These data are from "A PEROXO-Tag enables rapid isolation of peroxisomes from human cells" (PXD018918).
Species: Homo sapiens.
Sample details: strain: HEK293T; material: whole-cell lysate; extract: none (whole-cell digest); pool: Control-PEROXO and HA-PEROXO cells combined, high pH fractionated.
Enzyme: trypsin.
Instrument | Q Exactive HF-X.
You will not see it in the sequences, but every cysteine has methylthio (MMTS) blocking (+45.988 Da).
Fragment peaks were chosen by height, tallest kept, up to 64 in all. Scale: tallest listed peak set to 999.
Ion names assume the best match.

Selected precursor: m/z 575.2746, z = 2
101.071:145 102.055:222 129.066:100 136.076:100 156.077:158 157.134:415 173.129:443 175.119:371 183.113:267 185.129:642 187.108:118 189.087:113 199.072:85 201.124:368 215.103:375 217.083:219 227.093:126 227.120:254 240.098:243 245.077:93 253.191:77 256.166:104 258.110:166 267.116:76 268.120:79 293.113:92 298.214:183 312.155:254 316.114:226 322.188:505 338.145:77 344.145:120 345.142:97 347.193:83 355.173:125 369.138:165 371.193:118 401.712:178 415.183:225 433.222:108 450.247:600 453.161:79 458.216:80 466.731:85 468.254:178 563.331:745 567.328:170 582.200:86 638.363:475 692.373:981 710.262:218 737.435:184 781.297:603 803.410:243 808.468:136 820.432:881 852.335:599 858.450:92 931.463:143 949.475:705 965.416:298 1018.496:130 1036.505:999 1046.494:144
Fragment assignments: {"175.119": "y1 +R", "453.161": "y3 +CE", "582.200": "y4 +E", "710.262": "y5 +Q", "781.297": "y6 +A", "852.335": "y7 +A", "965.416": "y8 +L", "185.129": "b2 +LA", "298.214": "b3 +L", "157.134": "a2", "256.166": "int. ALA", "101.071": "immonium Q", "102.055": "immonium E"}
Candidate: LALAAQECER [99%]
Modified residues: only the fixed ones
Precursor error: +2.5 ppm
Bond coverage: 7 of 9
Species: Homo sapiens